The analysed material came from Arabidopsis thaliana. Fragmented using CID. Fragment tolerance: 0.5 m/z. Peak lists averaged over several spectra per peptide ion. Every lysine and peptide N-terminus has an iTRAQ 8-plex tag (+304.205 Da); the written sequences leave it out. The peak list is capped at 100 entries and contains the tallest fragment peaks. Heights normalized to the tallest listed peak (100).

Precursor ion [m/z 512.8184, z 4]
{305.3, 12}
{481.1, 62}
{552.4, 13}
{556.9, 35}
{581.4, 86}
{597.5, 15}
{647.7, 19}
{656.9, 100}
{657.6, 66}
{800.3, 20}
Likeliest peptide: KFVESLGVEK [60%]
Assigned peaks: 556.9 b4(2+); 656.9 b6(2+) or y9(2+)